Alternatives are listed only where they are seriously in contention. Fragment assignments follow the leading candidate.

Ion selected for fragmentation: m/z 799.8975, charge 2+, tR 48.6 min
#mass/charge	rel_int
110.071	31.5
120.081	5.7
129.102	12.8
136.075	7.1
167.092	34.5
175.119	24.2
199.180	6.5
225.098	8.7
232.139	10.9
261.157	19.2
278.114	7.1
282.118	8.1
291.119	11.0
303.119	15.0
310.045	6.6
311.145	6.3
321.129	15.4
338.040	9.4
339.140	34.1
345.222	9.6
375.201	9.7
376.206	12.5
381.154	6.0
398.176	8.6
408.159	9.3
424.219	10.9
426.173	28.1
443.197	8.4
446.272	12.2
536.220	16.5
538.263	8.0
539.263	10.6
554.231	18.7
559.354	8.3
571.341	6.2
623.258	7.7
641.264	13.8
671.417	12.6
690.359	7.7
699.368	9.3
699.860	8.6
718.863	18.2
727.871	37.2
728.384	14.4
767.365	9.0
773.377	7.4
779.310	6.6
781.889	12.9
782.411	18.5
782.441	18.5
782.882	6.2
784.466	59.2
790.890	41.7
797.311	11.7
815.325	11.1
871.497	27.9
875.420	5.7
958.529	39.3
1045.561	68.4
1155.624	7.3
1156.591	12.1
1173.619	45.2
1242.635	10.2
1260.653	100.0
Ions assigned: y1 175.119, y2 232.139, y3 345.222, y4 446.272, y5 559.354, y8 784.466, y9 871.497, y10 958.529, y11 1045.561, y12 1173.619, y13 1260.653, y14++ 727.871, b3 339.140, b4 426.173, b5 554.231, b6 641.264, b8 815.325, y12-NH3 1156.591, y13-H2O 1242.635, y14-H2O++ 718.863, b3-H2O 321.129, b5-H2O 536.220, b6-H2O 623.258, b8-H2O 797.311, a3 311.145, a4 398.176, parent-H2O++ 790.890, internal-SH[+57.0215] 282.118, imm(H) 110.071
Putative IDs:
- GSH[+57.0215]SQSSSPGALTLGR	0.40
- [+57.0215]-GSHSQSSSPGALTLGR	0.35
Precursor neutral mass: 1597.780 Da

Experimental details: Species of origin: Mus musculus. Experimental condition: genotype: wild type. Digest: trypsin. The mass spectrometer used was Q Exactive Plus, with HCD as the fragmentation method.